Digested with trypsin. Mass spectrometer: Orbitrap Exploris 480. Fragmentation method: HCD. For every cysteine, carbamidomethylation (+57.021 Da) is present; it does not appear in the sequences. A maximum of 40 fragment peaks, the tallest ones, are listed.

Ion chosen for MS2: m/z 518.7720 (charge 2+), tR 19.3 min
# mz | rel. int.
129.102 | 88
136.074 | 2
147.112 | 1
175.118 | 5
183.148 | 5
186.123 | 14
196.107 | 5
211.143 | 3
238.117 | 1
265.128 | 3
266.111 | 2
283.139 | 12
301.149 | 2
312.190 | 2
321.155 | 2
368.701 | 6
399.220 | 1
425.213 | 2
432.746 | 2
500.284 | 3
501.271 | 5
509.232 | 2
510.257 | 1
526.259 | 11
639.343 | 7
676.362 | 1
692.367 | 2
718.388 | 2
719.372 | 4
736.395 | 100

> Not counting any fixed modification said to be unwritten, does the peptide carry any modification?
No reportable modification.

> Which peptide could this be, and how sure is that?
DGKPITSYR
Posterior probability: 99%

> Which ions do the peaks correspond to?
736.395 y6+ | 186.123 GK internal | 283.139 b3-H2O+ | 526.259 y4+ | 639.343 y5+ | 368.701 y6++ | 183.148 PI-CO internal | 175.118 y1+ | 719.372 y6-NH3+ | 211.143 PI internal | 718.388 y6-H2O+ | 301.149 b3+ | 432.746 y7++ | 425.213 y3+ | 321.155 y2-NH3+ | 136.074 imm. Y | 312.190 PIT internal | 509.232 y4-NH3+ | 510.257 precursor-NH3++ | 399.220 PITS internal

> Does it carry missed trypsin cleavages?
It has none.

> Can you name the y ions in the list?
y1, y3, y4, y5, y6 and y7.

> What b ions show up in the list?
b3.